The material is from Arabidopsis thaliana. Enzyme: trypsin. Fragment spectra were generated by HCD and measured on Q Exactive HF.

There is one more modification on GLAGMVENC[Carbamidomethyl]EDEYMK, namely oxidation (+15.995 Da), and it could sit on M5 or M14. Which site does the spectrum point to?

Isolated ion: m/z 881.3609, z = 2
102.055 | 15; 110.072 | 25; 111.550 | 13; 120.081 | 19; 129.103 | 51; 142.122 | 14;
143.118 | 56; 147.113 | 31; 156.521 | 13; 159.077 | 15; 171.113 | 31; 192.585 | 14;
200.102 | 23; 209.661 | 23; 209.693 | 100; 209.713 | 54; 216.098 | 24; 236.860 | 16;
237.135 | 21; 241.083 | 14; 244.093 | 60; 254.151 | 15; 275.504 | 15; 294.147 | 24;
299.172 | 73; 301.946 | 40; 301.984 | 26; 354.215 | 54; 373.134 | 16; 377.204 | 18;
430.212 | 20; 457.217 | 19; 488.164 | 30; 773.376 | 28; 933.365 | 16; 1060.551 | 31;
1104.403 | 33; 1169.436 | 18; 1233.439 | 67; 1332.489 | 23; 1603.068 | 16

The site turns out to be M14: GLAGMVENC[Carbamidomethyl]EDEYM[Oxidation]K. Compatible with y2 at 294.147, y8 at 1104.403 and y9 at 1233.439: M14. Not compatible: M5.

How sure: almost certain, 99%
Explained peaks: 147.113 -> y1 | 294.147 -> y2 | 457.217 -> y3 | 1104.403 -> y8 | 1233.439 -> y9 | 1332.489 -> y10 | 171.113 -> b2 | 299.172 -> b4 | 430.212 -> b5 | 129.103 -> y1-18 | 1169.436 -> y9-64 | 143.118 -> a2 | 102.055 -> E immonium